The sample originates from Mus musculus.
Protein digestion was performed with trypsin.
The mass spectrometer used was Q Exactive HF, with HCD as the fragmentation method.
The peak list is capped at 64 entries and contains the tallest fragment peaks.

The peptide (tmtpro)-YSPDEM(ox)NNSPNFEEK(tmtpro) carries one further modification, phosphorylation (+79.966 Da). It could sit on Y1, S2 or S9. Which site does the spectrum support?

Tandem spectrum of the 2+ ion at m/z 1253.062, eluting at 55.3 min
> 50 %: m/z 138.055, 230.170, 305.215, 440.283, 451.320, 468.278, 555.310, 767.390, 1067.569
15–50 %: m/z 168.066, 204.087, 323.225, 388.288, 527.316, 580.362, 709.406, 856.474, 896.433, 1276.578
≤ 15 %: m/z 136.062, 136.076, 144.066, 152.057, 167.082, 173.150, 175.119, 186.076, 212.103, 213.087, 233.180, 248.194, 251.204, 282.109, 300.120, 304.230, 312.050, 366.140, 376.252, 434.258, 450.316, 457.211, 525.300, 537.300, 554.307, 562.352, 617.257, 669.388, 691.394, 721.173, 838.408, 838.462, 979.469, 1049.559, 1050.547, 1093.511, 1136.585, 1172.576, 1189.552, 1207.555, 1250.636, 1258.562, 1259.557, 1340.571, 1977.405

Agreement with b(2) at 555.310, b(4) at 767.390 and b(5) at 896.433 is found for S9 but not for S2. Ion evidence (b(1) at 468.278, b(2) at 555.310 and b(4) at 767.390) fits S9, not Y1. Site: S9. Peptide: (tmtpro)-YSPDEM(ox)NNS(ph)PNFEEK(tmtpro).

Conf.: 99%
Labelled peaks:
- b(1), 468.28
- y(1), 451.32
- cleaved tag, 305.22
- b(2), 555.31
- a(1), 440.28
- y(6), 1067.57
- b(4), 767.39
- y(2), 580.36
- y(4), 856.47
- b(5), 896.43
- a(2), 527.32
- y(3), 709.41
- y(2)-H2O, 562.35
- y(3)-H2O, 691.39
- b(2)-H2O, 537.30
- int PN, 212.10
- int PD, 213.09
- y(6)-H2O, 1049.56
- y(7)-H3PO4, 1136.59
- b(6)-CH4SO, 979.47
- b(8)-CH4SO, 1207.56
- y(8)-H3PO4, 1250.64
- b(7)-CH4SO, 1093.51
- y(6)-NH3, 1050.55
- y(4)-H2O, 838.46
- int SPD-H2O, 282.11
- int PNFEE, 617.26
- int SPD, 300.12
- immonium Y, 136.08
- b(9)-H3PO4, 1340.57